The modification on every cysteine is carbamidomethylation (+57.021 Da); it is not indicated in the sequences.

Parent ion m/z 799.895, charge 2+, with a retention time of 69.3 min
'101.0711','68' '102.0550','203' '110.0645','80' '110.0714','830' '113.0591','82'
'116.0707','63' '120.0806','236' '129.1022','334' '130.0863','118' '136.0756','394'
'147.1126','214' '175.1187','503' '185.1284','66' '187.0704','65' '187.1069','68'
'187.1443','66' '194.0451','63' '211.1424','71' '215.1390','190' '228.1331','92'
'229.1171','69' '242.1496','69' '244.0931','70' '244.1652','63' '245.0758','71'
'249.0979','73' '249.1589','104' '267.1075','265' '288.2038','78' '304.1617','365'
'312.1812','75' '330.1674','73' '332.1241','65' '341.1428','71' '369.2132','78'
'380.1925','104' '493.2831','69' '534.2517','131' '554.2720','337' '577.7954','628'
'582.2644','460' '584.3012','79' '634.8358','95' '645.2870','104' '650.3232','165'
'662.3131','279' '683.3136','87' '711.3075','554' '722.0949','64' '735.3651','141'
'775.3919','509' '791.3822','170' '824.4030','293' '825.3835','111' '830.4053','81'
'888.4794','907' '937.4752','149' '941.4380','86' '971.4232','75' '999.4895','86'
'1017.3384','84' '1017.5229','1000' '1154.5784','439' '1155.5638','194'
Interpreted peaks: 175.1187 -> y1 | 304.1617 -> y2 | 534.2517 -> y4 | 662.3131 -> y5 | 775.3919 -> y6 | 888.4794 -> y7 | 1017.5229 -> y8 | 1154.5784 -> y9 | 577.7954 -> y9 2+ | 332.1241 -> b3 | 582.2644 -> b5 | 711.3075 -> b6 | 824.4030 -> b7 | 937.4752 -> b8 | 645.2870 -> y5-NH3 | 735.3651 -> y12-H2O 2+ | 554.2720 -> a5 | 683.3136 -> a6 | 791.3822 -> parent-NH3 2+ | 242.1496 -> int. IQ | 249.0979 -> int. HE-H2O | 267.1075 -> int. HE | 380.1925 -> int. IHE | 101.0711 -> Imm-Q | 102.0550 -> Imm-E | 110.0714 -> Imm-H | 136.0756 -> Imm-Y
Putative IDs: {"[Gln->pyro-Glu]-QGYIHELIQTEER": "99%"}
PTMs: cyclisation to pyroglutamate on the N-terminus; Theoretical neutral mass: 1597.7736 Da; Matched intensity: 71%; Cleavages seen: 9 of 12; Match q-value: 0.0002; Protein's organism: Homo sapiens; Residues whose order the peaks leave open: Q1-Y3, T10-E11

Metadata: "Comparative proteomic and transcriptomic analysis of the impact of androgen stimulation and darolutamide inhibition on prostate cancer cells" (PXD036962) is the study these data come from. This sample is of Homo sapiens origin. The sample: strain: VCaP; material: prostate cancer cell line. Proteolytic enzyme: trypsin. Instrument and fragmentation method: Q Exactive Plus, HCD.